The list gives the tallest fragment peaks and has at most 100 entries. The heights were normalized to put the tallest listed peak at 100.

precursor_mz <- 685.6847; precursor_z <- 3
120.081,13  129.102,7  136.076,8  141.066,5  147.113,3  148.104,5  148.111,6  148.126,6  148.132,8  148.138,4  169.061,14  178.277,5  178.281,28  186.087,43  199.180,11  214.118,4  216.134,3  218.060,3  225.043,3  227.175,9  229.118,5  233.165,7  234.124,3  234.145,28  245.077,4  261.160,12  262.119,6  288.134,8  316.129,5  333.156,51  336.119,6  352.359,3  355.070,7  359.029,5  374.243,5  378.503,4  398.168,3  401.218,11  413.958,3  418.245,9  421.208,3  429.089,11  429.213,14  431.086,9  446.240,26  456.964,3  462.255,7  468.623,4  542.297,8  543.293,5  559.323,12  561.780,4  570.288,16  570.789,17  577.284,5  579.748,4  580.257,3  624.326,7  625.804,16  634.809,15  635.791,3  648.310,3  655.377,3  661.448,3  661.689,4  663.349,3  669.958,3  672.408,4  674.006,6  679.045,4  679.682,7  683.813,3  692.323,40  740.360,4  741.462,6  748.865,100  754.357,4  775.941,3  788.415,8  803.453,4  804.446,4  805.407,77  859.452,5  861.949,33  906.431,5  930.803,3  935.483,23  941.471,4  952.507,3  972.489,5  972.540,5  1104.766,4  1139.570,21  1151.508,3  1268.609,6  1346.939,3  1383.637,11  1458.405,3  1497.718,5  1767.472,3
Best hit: ANFLILDEPTNHLDLDSK 0.99
Elemental formula: C91H143N23O31; Theoretical neutral mass: 2054.0320 Da; Cleavages seen: 12 of 17; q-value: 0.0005; Organism: Bacillus subtilis; Precursor neutral mass: 2054.032 Da; Order not fixed by the main ion series: A1-N2, P9-T10, N11-L13, L15-D16
Fragment assignments: {"y1": 147.113, "y2": 234.145, "y4": 462.255, "y5": 577.284, "y8": 941.471, "y10": 1139.570, "y10^2+": 570.288, "y11": 1268.609, "y11^2+": 634.809, "y12": 1383.637, "y12^2+": 692.323, "y13^2+": 748.865, "y14^2+": 805.407, "y15^2+": 861.949, "y16^2+": 935.483, "b2": 186.087, "b3": 333.156, "b4": 446.240, "b5": 559.323, "b6": 672.408, "y1-18": 129.102, "y2-18": 216.134, "y10-17^2+": 561.780, "y11-18^2+": 625.804, "y12-17^2+": 683.813, "b2-17": 169.061, "b3-17": 316.129, "b4-17": 429.213, "b5-17": 542.297, "b6-17": 655.377, "a4": 418.245, "precursor-18^3+": 679.682, "LI-28 internal": 199.180, "LI internal": 227.175, "LD internal": 229.118, "FL-28 internal": 233.165, "NF-28 internal": 234.124, "DE internal": 245.077, "FL internal": 261.160, "NF internal": 262.119, "FLI internal": 374.243, "immonium F": 120.081, "y10^2+ M+1": 570.789}

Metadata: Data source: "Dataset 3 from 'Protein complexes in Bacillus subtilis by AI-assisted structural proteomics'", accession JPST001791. Biological source: Bacillus subtilis subsp. subtilis str. 168. Sample details: strain: 168; material: cells, soluble proteome; treatment: in-cell crosslinking with DSSO; extract: crosslinked peptides enriched by cation exchange and size exclusion chromatography. Enzyme used for proteolysis: trypsin. Instrument: Orbitrap Fusion Lumos.